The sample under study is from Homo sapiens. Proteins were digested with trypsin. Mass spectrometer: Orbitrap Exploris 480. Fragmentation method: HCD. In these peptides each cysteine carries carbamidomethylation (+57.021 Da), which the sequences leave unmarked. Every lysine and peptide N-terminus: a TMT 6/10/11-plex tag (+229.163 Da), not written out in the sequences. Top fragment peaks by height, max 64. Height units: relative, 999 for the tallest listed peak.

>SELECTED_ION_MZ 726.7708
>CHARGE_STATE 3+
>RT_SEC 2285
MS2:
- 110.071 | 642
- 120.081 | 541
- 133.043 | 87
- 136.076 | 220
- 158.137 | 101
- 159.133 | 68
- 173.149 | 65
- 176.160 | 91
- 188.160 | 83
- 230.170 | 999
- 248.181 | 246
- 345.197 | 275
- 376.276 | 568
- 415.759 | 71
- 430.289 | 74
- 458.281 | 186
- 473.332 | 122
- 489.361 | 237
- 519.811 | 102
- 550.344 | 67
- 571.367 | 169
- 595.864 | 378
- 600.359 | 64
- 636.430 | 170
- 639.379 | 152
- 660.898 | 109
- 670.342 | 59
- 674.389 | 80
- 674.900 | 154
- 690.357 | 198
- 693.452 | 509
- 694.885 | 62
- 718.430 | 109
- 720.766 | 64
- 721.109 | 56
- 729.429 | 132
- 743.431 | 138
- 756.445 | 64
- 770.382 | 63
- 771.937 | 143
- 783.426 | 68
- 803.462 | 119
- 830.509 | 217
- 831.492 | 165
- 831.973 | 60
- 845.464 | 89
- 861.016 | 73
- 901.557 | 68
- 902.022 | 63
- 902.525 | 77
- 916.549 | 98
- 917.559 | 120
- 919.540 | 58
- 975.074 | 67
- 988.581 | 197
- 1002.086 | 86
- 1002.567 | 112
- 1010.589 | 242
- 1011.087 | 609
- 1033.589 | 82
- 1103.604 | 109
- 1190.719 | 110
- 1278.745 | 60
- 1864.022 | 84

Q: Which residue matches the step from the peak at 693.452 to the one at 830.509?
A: With a residue mass of 137.059, histidine (H) matches the gap of 137.057.

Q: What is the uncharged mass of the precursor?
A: 2177.291 Da, where the mass equals 3 times (m/z − 1.00728).

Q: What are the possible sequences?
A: DLLFKDSAHGFLK
P(correct): 0.99

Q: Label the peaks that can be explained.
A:
tag ion	230.170
Imm-H	110.071
y1	376.276
Imm-F	120.081
y4	693.452
b6²⁺	595.864
b1	345.197
y2	489.361
y5	830.509
y7	988.581
b2	458.281
y3	636.430
b3	571.367
b8²⁺	674.900
b7²⁺	639.379
b10²⁺	771.937
b9²⁺	743.431
y12²⁺	917.559
b6	1190.719
b4	718.430
y8	1103.604
b11²⁺	845.464
b12²⁺+i	902.525
a2	430.289
y11²⁺	861.016
y5²⁺	415.759
prec-H2O³⁺	720.766
b12²⁺	902.022

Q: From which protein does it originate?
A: Serotransferrin (TF, P02787), residues 311 to 323.

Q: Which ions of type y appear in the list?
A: y1, y2, y3, y4, y5, y7, y8, y11 and y12.

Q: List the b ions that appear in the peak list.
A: b1, b2, b3, b4, b6, b7, b8, b9, b10, b11 and b12.

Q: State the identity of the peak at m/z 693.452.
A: m/z 693.452 is assigned as y4, that is, the last 4 residues (GFLK), charge 1+.